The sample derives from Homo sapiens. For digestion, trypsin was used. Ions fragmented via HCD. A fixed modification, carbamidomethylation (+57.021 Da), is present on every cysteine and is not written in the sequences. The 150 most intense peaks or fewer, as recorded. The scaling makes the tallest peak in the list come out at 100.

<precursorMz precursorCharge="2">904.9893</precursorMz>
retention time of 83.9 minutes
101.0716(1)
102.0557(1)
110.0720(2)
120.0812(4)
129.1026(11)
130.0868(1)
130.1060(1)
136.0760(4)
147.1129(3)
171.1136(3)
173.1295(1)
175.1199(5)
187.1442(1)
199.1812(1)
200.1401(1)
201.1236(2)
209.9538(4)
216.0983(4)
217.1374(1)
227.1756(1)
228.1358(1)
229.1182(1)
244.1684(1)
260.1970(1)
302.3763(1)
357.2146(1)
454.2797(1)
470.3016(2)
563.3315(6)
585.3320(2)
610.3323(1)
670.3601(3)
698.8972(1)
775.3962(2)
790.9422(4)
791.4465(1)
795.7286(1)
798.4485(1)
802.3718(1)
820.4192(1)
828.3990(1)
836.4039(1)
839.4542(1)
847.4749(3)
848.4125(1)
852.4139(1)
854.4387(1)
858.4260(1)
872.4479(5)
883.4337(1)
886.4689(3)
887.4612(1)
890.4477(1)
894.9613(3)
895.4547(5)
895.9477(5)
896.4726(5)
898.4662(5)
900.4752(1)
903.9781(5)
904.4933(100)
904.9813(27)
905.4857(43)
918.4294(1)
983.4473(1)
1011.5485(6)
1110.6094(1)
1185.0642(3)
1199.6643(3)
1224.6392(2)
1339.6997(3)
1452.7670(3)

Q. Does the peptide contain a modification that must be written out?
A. No modifications to list.

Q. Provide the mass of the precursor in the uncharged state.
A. 1807.964 Da, i.e. (m/z − 1.00728) × 2.

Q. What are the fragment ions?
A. 147.1129 (y1 +K); 260.1970 (y2 +I); 454.2797 (y4 +GH); 670.3601 (y6 +SE); 898.4662 (y8 +LD); 1011.5485 (y9 +L); 1110.6094 (y10 +V); 1224.6392 (y11 +N); 1339.6997 (y12 +D); 1452.7670 (y13 +L); 790.9422 (y14++ +K); 847.4749 (y15++ +L); 229.1182 (b2 +DL); 357.2146 (b3 +K); 470.3016 (b4 +L); 585.3320 (b5 +D); 798.4485 (b7 +NV); 775.3962 (b14++); 129.1026 (y1-H2O); 130.0868 (y1-NH3); 201.1236 (a2); 896.4726 (p-NH3++); 102.0557 (imm(E)); 110.0720 (imm(H)); 130.1060 (y1-H2O isotope); 791.4465 (y14++ isotope)

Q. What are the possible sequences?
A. DLKLDNVLLDSEGHIK
Posterior probability: 99%

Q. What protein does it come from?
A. Protein kinase C iota type (PRKCI, P41743), residues 378 to 393.

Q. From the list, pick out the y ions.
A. y1, y2, y4, y6, y8, y9, y10, y11, y12, y13, y14 and y15.